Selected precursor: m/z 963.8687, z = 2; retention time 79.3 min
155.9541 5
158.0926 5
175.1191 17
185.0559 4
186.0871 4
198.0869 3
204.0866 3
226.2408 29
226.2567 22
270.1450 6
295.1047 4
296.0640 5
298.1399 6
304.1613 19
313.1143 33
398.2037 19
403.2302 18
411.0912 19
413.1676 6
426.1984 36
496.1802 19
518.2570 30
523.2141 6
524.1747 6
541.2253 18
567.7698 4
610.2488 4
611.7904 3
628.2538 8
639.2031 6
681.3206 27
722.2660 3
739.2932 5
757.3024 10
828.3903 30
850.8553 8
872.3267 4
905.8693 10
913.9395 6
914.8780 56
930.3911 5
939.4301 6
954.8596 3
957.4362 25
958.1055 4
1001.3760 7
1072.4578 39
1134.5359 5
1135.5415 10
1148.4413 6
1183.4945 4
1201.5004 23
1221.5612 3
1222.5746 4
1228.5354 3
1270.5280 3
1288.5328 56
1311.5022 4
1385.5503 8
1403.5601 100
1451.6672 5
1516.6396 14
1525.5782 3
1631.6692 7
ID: GAS(ph)DIDSEDEFYDVER, 99%
Chemical formula: C77H112N19O37P
Monoisotopic mass: 1925.7204 Da
Mass error: +1.3 ppm
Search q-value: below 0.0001
Order taken from the database: G1-S3
Annotation: 158.09 y1-NH3; 175.12 y1; 198.09 b3-H3PO4; 296.06 b3; 304.16 y2; 313.11 b4-H3PO4; 403.23 y3; 411.09 b4; 426.20 b5-H3PO4; 496.18 a5; 518.26 y4; 524.17 b5; 541.23 b6-H3PO4; 628.25 b7-H3PO4; 639.20 b6; 681.32 y5; 757.30 b8-H3PO4; 828.39 y6; 850.86 y14-H3PO4^2; 872.33 b9-H3PO4; 914.88 precursor-H3PO4^2; 954.86 precursor-H2O^2; 957.44 y7; 1001.38 b10-H3PO4; 1072.46 y8; 1148.44 b11-H3PO4; 1183.49 y9-H2O; 1201.50 y9; 1270.53 y10-H2O; 1288.53 y10; 1311.50 b12-H3PO4; 1385.55 y11-H2O; 1403.56 y11; 1516.64 y12; 1631.67 y13

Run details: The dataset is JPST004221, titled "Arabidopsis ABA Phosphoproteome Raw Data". The sample was obtained from Arabidopsis thaliana. Conditions of this sample: strain: Col-0; genotype: wild type; material: root; treatment: abscisic acid (ABA); dose: 50 µM; time: 0 min; extract: phosphopeptide enrichment (HAMMOC). The sample was digested using trypsin. Fragmentation by HCD; spectra measured on Q Exactive.